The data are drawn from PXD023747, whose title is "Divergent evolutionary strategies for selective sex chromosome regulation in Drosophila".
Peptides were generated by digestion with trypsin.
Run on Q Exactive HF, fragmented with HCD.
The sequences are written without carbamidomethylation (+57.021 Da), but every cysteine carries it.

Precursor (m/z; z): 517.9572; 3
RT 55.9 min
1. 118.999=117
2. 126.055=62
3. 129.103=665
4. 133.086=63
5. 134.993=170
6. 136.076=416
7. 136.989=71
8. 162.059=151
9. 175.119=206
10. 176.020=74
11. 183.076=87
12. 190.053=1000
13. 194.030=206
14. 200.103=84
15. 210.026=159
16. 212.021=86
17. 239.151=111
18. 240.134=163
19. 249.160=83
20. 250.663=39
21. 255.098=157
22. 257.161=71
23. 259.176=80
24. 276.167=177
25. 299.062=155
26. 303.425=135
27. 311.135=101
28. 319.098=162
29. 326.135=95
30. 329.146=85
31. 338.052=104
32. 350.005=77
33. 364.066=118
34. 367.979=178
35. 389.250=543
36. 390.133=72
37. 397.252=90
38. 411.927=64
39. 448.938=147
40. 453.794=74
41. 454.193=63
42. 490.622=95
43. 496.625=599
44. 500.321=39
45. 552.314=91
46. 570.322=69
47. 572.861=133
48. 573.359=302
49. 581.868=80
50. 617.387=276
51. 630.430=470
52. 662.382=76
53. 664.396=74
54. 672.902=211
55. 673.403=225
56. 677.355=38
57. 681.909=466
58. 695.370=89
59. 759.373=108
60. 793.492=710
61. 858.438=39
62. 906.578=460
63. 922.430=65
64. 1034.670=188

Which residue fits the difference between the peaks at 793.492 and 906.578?
The gap equals 113.086 and corresponds to leucine or isoleucine (L/I), which has a residue mass of 113.084.

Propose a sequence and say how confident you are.
- (ac)-M(ox)EAQKLYIKITR, probability 99%

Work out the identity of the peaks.
b1 190.053
y6 793.492
precursor-CH4SO^3 496.625
y3 389.250
y5 630.430
y11^2 681.909
y7 906.578
immonium Y 136.076
y9-NH3^2 573.359
y10^2 617.387
y11-NH3^2 673.403
y11-H2O^2 672.902
y1 175.119
y8 1034.670
y2 276.167
b2 319.098
b2-CH4SO 255.098
a1 162.059
y9-H2O^2 572.861
b6 759.373
int(EAQ-H2O) 311.135
b3-CH4SO 326.135
y6^2 397.252
b6-CH4SO 695.370
int(EAQ) 329.146
int(AQ) 200.103
y4^2 259.176
y9^2 581.868
y7^2 453.794
b3 390.133
int(QK) 257.161
b7 922.430
y10^3 411.927
b4-CH4SO 454.193
y4-NH3 500.321
b7-CH4SO 858.438
y4-NH3^2 250.663